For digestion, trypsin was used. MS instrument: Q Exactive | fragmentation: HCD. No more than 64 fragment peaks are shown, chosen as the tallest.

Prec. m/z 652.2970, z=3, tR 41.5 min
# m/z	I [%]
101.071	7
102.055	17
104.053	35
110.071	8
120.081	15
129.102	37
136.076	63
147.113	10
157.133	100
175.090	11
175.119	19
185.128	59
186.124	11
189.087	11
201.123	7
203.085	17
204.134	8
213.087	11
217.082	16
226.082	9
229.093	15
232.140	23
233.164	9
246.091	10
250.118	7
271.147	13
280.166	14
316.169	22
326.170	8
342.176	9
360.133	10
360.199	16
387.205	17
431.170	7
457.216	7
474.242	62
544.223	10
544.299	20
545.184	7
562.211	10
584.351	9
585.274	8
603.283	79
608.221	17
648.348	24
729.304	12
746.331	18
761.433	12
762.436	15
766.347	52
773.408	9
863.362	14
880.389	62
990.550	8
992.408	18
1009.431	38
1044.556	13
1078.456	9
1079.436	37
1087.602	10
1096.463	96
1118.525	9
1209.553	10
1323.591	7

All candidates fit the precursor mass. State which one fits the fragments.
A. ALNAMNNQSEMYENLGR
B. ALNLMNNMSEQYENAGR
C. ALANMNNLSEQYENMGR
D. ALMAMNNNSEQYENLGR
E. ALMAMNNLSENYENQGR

Candidate E.

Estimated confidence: 0.99
Fragment assignments: 175.12 [y1]; 232.14 [y2]; 360.20 [y3]; 474.24 [y4]; 603.28 [y5]; 766.35 [y6]; 880.39 [y7]; 1009.43 [y8]; 1096.46 [y9]; 1209.55 [y10]; 1323.59 [y11]; 185.13 [b2]; 316.17 [b3]; 387.21 [b4]; 746.33 [b7]; 457.22 [y4-NH3]; 585.27 [y5-H2O]; 863.36 [y7-NH3]; 992.41 [y8-NH3]; 1078.46 [y9-H2O]; 1079.44 [y9-NH3]; 729.30 [b7-NH3]; 157.13 [a2]; 175.09 [internal-MA-CO]; 189.09 [internal-SE-CO]; 201.12 [internal-LS]; 203.09 [internal-MA]; 217.08 [internal-SE]; 229.09 [internal-NN]; 246.09 [internal-MN]; 342.18 [internal-NNL]; 360.13 [internal-MNN]; 431.17 [internal-AMNN]; 101.07 [Imm-Q]; 102.06 [Imm-E]; 104.05 [Imm-M]; 136.08 [Imm-Y]